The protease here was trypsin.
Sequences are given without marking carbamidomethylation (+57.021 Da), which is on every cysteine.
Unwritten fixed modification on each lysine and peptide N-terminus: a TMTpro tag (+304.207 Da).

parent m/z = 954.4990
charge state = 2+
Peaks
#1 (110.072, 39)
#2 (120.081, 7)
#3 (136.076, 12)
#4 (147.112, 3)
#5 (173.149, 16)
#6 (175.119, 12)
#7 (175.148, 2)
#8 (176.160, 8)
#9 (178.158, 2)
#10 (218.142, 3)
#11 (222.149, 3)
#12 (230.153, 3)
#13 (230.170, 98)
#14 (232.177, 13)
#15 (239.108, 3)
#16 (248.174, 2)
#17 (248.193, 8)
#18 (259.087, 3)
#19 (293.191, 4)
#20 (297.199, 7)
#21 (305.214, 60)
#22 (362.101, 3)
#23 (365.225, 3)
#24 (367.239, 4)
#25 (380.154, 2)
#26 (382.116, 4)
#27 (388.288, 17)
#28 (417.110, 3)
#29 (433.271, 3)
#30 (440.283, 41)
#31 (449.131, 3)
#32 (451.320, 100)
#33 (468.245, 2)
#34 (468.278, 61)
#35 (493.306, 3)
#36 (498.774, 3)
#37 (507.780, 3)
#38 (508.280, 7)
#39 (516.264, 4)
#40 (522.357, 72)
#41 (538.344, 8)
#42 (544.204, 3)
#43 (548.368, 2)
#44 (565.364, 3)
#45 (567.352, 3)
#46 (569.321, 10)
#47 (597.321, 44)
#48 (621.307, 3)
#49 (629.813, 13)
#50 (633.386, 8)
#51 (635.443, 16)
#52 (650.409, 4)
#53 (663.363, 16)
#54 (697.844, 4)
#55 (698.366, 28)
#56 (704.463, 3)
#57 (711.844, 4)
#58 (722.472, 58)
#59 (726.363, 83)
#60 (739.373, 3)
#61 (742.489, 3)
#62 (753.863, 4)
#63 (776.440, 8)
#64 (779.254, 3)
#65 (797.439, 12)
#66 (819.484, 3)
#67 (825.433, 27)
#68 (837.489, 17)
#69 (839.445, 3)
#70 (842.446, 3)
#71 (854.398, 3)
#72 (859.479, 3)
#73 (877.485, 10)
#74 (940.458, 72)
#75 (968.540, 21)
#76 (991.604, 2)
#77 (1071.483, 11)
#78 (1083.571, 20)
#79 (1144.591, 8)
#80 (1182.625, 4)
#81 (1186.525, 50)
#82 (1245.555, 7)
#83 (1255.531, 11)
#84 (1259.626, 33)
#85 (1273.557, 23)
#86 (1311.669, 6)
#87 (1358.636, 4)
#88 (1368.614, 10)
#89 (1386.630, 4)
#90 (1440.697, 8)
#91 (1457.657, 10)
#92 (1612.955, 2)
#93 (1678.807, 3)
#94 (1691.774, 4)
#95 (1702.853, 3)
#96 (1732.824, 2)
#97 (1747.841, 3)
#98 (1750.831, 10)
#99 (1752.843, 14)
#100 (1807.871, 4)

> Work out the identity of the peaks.
451.320 is y1 | 522.357 is y2 | 635.443 is y3 | 722.472 is y4 | 837.489 is y5 | 968.540 is y6 | 1083.571 is y7 | 1182.625 is y8 | 1311.669 is y9 | 468.278 is b1 | 597.321 is b2 | 726.363 is b3 | 825.433 is b4 | 940.458 is b5 | 1186.525 is b7 | 1273.557 is b8 | 1386.630 is b9 | 704.463 is y4-H2O | 819.484 is y5-H2O | 1368.614 is b9-H2O | 440.283 is a1 | 569.321 is a2 | 698.366 is a3 | 797.439 is a4 | 1245.555 is a8 | 362.101 is internal DMD | 449.131 is internal DMDS | 136.076 is immonium Y | 305.214 is tag ion

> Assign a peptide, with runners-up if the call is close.
1) YEEVDMDSLAK, 0.99

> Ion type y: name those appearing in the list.
y1, y2, y3, y4, y5, y6, y7, y8 and y9.

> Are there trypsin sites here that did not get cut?
The peptide contains none.